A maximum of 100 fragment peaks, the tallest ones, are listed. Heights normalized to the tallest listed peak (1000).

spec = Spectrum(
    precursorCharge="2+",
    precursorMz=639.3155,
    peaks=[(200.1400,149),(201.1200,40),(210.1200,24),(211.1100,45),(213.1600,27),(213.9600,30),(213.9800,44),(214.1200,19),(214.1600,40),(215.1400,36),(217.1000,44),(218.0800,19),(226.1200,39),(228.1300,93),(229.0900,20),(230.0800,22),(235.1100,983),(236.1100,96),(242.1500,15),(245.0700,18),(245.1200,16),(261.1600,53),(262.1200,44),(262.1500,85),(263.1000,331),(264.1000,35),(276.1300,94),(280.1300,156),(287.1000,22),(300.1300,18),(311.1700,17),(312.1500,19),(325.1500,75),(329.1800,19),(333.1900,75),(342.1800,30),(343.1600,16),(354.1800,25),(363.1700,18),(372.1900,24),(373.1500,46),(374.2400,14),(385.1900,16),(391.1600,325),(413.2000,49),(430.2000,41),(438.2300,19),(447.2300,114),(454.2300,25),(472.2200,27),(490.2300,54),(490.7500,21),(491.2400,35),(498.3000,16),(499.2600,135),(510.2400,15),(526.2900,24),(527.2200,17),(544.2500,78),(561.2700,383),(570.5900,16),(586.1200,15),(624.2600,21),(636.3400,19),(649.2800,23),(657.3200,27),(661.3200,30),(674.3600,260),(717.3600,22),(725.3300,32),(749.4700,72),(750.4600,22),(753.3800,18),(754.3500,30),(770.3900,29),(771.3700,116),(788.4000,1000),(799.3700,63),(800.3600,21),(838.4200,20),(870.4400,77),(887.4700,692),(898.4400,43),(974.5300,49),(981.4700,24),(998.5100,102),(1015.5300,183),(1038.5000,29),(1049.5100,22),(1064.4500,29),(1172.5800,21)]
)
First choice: DFQVNLNNASR [99%]
Modifications: none; Molecular formula: C53H84N18O19; Precursor error: +0.3 ppm; Explained intensity: 70%; Backbone bonds with an ion: 8 of 10; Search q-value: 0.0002; Source protein: Catenin delta 1 (Ctnnd1, A0ABK0LIE1); Organism: Rattus norvegicus; Stretches of unproven order: D1-F2, S10-R11
Matched peaks: 214.1200 -> internal-VN, 235.1100 -> a2, 245.1200 -> y2-NH3, 262.1500 -> y2, 263.1000 -> b2, 300.1300 -> internal-NNA, 333.1900 -> y3, 342.1800 -> internal-QVN, 363.1700 -> a3, 373.1500 -> b3-H2O, 391.1600 -> b3, 430.2000 -> y4-NH3, 447.2300 -> y4, 472.2200 -> b4-H2O, 490.2300 -> b4, 499.2600 -> y9-H2O^2, 544.2500 -> y5-NH3, 561.2700 -> y5, 657.3200 -> y6-NH3, 674.3600 -> y6, 717.3600 -> b6, 770.3900 -> y7-H2O, 771.3700 -> y7-NH3, 788.4000 -> y7, 870.4400 -> y8-NH3, 887.4700 -> y8, 998.5100 -> y9-NH3, 1015.5300 -> y9

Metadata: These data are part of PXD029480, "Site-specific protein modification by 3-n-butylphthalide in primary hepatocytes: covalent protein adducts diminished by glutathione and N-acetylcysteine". The sample originates from Rattus norvegicus. Protein cleavage by trypsin. The data come from Q Exactive HF-X.